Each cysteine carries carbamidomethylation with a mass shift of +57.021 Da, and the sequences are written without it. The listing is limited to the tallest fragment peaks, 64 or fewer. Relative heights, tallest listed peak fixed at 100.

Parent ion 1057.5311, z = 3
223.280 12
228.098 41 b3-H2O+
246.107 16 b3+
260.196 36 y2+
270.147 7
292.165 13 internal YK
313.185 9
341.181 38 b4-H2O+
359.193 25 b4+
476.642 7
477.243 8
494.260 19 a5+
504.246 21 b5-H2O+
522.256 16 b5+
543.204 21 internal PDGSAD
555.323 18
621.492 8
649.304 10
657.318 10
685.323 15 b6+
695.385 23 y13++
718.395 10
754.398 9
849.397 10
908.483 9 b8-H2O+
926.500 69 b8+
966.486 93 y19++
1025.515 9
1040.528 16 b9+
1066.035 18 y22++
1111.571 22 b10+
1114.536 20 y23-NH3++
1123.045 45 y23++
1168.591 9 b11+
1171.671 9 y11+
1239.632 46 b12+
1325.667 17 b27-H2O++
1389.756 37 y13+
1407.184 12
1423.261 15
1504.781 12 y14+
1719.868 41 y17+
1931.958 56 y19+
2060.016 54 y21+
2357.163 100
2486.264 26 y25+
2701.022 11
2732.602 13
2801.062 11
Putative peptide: ASSLYYKLNAGAPDGSADSMAALRSGLNELK [high, 90%]
Modified residues: none | Formula: C136H220N38O47S | Theoretical neutral mass: 3169.5714 Da | Precursor mass error: +0.0 ppm | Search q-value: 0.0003 | Measured neutral mass: 3169.571 Da | Order not shown by the fragments: A1-S3, K7-L8, P13-D14, G15-A17, S19-M20, A21-E29, L30-K31

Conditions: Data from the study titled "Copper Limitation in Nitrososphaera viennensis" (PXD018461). Source organism: Nitrososphaera viennensis EN76. Conditions of this sample: strain: EN76; material: cells; treatment: copper limitation (TETA chelator); time: 13 days; extract: TRIzol protein extract. The proteins had been digested by trypsin. What were the spectra measured on? Q Exactive Plus. Peaks come from MaxQuant's processed lists, in which most multiply charged fragments are given as 1+.